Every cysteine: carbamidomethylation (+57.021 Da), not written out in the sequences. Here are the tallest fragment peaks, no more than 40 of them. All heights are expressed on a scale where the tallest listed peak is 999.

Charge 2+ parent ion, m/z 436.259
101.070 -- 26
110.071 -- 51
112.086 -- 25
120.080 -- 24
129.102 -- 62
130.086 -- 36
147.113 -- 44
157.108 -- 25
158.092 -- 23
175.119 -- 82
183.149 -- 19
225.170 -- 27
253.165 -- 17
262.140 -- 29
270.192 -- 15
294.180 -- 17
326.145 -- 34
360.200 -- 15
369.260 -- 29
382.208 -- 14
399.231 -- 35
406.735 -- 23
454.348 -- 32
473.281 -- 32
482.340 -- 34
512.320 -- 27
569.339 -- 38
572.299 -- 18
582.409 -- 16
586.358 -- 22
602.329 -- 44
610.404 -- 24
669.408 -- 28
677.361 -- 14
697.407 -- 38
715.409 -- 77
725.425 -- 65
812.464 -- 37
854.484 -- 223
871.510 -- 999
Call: RLELGQR
ID confidence: 0.99
PTMs: none | Formula: C36H66N14O11 | Share of listed intensity explained: 64% | Bonds covered: 6 of 6 | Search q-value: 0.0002 | Precursor neutral mass: 870.503 Da | Stretches of unproven order: none
Ions assigned:
871.510	prec
175.119	y1
715.409	y6
602.329	y5
697.407	b6
569.339	b5
399.231	b3
473.281	y4
669.408	a6
512.320	b4
101.070	Imm-Q
112.086	Imm-R-NH3
157.108	y1-H2O
158.092	y1-NH3
253.165	b2-NH3
360.200	y3
270.192	b2
382.208	b3-NH3

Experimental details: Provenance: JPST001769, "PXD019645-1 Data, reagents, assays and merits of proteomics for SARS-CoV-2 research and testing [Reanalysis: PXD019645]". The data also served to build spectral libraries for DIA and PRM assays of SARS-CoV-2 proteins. The sample was digested using trypsin. Instrument used: Orbitrap Fusion Lumos.